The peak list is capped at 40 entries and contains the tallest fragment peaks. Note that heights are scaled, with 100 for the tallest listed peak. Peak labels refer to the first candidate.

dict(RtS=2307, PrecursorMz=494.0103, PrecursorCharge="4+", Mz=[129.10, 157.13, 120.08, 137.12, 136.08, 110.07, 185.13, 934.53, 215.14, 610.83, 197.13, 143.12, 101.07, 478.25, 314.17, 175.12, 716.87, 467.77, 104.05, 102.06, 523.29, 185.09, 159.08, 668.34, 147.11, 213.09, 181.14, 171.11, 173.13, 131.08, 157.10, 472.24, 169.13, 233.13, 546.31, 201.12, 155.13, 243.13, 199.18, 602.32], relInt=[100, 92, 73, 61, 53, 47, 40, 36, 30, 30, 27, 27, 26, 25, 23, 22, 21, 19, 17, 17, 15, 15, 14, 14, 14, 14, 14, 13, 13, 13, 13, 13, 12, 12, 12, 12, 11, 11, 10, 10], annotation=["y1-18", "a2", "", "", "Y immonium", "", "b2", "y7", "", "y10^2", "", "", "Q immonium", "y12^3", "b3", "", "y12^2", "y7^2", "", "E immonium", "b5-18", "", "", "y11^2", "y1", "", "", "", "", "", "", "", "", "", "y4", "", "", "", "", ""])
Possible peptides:
1. AIEINPDSAQPYKWRGK - 99%
PTMs: none
Molecular formula: C89H137N25O26
Monoisotopic mass: 1972.0167 Da
Precursor mass error: -2.3 ppm
Intensity explained: 52%
Cleavages seen: 8 of 16
Measured neutral mass: 1972.012 Da

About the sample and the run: The sample material stems from Homo sapiens. The sample: material: cell lysate; method: SILAC, Q Exactive; silac pair: MCF-10A vs MCF-7. Cleavage enzyme: trypsin. Frag. method: HCD.